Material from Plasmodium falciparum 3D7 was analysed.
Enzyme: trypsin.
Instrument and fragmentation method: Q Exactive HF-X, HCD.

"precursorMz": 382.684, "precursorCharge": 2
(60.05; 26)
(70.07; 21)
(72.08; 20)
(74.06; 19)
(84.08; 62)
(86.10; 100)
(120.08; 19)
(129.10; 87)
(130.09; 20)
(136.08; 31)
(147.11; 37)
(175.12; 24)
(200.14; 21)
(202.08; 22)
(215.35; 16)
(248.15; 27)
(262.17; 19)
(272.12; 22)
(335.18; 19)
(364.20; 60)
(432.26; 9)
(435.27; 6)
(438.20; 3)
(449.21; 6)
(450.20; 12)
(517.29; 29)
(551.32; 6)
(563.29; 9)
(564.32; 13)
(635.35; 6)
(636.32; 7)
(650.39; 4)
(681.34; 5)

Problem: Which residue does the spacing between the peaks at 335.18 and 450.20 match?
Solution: Here the gap is 115.02, a match for aspartate (D) with its residue mass of 115.03.

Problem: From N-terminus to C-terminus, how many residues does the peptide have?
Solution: Its length is 7 residues.

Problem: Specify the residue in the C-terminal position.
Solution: K = lysine.

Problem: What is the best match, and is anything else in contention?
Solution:
#1 SNIDGMK (confidence 0.98)

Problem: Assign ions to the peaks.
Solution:
a1	60.05
Imm-K-NH3	84.08
Imm-L/I	86.10
y1-H2O	129.10
y1-NH3	130.09
y1	147.11
b2	202.08
y3	335.18
y4	450.20
y5	563.29

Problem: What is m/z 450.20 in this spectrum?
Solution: m/z 450.20 is y4: the last 4 residues (DGMK), charge 1+.

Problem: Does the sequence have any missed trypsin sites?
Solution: Count: 0.

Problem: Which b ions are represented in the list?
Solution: b2.